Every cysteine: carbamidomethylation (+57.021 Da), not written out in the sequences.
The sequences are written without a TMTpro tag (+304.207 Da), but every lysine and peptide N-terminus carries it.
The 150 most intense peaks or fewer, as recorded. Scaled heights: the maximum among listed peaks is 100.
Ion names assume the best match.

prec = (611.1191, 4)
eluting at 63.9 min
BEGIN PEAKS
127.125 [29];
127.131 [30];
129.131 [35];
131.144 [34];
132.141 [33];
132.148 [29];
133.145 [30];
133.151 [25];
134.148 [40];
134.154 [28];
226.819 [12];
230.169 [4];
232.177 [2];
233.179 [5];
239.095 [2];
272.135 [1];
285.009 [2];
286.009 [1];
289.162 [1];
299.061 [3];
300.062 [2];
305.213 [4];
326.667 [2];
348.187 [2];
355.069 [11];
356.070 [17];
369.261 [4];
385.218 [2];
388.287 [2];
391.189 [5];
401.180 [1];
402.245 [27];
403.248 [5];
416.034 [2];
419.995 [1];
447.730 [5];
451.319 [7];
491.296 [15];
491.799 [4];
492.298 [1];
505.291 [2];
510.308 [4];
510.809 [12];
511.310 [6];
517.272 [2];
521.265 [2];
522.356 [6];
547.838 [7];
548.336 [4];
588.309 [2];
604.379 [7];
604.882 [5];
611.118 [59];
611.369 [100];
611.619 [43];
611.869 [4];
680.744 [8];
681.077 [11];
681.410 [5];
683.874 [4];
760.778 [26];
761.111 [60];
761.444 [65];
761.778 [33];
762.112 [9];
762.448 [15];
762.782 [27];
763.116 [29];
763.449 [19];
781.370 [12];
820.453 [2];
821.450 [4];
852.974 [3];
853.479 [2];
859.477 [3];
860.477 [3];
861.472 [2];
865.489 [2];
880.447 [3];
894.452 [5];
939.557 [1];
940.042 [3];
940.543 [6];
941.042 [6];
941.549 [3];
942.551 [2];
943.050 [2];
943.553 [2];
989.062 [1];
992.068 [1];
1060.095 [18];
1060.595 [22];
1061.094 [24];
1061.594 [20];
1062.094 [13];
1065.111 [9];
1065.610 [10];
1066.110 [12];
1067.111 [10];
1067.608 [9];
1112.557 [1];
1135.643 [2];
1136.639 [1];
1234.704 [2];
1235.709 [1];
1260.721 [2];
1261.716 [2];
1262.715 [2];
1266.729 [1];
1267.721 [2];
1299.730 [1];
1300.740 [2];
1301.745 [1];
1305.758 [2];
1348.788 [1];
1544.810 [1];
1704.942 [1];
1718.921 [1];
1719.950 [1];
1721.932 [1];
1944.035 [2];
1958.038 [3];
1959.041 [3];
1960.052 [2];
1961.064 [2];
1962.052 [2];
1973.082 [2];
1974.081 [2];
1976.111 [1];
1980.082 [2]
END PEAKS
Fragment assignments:
ion	m/z
y2 +NR	289.162
y3 +L	402.245
y4 +D	517.272
y5 +A	588.309
y6++ +K	510.809
y7 +D	1135.643
y8 +V	1234.704
y12	1704.942
y12++	852.974
b1++ +K	369.261
b3++ +ED	491.296
b4++ +L	547.838
b5++ +L	604.379
b10+++	680.744
y2-NH3	272.135
y3-NH3	385.218
parent++++	611.118
cleaved tag	305.213
reporter	127.125
reporter	127.131
reporter	129.131
reporter	131.144
reporter	132.141
reporter	132.148
reporter	133.145
reporter	133.151
reporter	134.148
reporter	134.154
y3 M+1	403.248
b3++ M+1	491.799
b3++ M+2	492.298
y6++ M+1	511.310
b4++ M+1	548.336
b5++ M+1	604.882
parent++++ M+1	611.369
parent++++ M+2	611.619
parent++++ M+3	611.869
b10+++ M+1	681.077
b10+++ M+2	681.410
y12++ M+1	853.479
y7 M+1	1136.639
y8 M+1	1235.709
Interpretation: KEDLLVDKADLNR [99%]
Modified residues: only the fixed ones
Calculated monoisotopic mass: 2440.4471 Da
Mass error: +0.1 ppm
Share of listed intensity explained: 51%
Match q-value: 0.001
From protein: Transcription termination factor Rho (rho, Q6MRL2)

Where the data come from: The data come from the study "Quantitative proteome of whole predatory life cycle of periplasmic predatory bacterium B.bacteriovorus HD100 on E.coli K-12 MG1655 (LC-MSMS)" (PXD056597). The sample was prepared from Bdellovibrio bacteriovorus HD100. Experimental condition: strain: HD100 and K-12 MG1655; material: cell pellet; genotype: wild type; medium: Ca/HEPES buffer. Digested with trypsin. Instrument: Orbitrap Fusion Lumos.